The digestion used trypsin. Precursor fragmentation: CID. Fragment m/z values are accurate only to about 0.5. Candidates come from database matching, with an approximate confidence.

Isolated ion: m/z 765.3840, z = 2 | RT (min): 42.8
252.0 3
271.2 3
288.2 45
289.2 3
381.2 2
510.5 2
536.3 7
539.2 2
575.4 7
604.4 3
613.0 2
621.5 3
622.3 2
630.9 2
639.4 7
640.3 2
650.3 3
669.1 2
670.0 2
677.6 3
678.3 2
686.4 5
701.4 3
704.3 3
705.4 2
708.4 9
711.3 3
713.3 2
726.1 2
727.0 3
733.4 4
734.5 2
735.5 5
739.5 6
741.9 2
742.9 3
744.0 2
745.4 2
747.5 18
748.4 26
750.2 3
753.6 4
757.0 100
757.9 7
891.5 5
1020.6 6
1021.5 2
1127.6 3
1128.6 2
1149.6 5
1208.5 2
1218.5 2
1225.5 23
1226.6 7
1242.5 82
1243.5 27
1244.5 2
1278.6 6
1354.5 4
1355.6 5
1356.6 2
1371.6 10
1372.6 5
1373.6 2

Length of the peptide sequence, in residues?
Residue count: 10.

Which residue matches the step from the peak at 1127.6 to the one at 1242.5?
The gap comes to 114.9. The residue that fits is aspartate (D), residue mass 115.0.

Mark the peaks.
288.2 → y2+
891.5 → y5+
1020.6 → y6+
1149.6 → y7+
575.4 → y7++
1278.6 → y8+
708.4 → y9++
252.0 → b2+
381.2 → b3+
1127.6 → b7+
1242.5 → b8+
1355.6 → b9+
271.2 → y2-NH3+
1225.5 → b8-NH3+
1021.5 → y6+ M+1
1128.6 → b7+ M+1
1226.6 → b8-NH3+ M+1
1243.5 → b8+ M+1
1356.6 → b9+ M+1

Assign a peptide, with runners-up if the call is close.
NHEEEMK(+229.16)DLR - 99%

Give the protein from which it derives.
Keratin, type I cytoskeletal 10 (KRT10, P13645), residues 286 to 295.